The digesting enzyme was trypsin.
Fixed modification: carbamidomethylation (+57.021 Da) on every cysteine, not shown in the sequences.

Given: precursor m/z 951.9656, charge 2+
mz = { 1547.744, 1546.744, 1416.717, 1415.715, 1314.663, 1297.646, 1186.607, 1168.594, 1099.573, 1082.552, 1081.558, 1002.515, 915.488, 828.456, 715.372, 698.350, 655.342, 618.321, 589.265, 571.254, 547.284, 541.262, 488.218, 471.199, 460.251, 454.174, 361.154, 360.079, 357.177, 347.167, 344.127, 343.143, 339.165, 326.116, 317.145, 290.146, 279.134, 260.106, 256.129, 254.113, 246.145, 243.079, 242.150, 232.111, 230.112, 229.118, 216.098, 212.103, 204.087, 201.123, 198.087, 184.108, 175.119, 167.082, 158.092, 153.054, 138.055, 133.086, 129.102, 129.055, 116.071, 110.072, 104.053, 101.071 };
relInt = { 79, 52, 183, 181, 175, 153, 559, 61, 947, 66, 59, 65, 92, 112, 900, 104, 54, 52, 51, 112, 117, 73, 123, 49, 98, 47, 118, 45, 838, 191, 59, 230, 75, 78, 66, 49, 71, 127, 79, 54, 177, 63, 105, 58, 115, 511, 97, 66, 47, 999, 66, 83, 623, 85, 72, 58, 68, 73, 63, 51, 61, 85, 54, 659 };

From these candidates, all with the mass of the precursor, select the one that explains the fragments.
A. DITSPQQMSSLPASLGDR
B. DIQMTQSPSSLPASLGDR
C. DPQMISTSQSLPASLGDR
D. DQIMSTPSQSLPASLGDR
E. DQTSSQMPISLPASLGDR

Best fit: B

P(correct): 0.99
Peak annotations: 101.071 (imm Q), 104.053 (imm M), 158.092 (y1-NH3), 175.119 (y1), 198.087 (internal QS-H2O), 201.123 (a2), 212.103 (internal TQ-H2O), 216.098 (internal QS), 229.118 (b2), 230.112 (internal TQ), 232.111 (internal QM-CO), 242.150 (internal IQ), 256.129 (internal PAS), 260.106 (internal QM), 290.146 (y2), 317.145 (internal TQS), 339.165 (b3-H2O), 343.143 (internal QMT-H2O), 347.167 (y3), 357.177 (b3), 361.154 (internal QMT), 460.251 (y4), 488.218 (b4), 541.262 (internal PASLGD), 547.284 (y5), 571.254 (b5-H2O), 589.265 (b5), 618.321 (y6), 698.350 (y7-NH3), 715.372 (y7), 828.456 (y8), 915.488 (y9), 1002.515 (y10), 1081.558 (y11-H2O), 1082.552 (y11-NH3), 1099.573 (y11), 1168.594 (y12-H2O), 1186.607 (y12), 1297.646 (y13-NH3), 1314.663 (y13), 1415.715 (y14), 1416.717 (y14 M+1), 1546.744 (y15), 1547.744 (y15 M+1)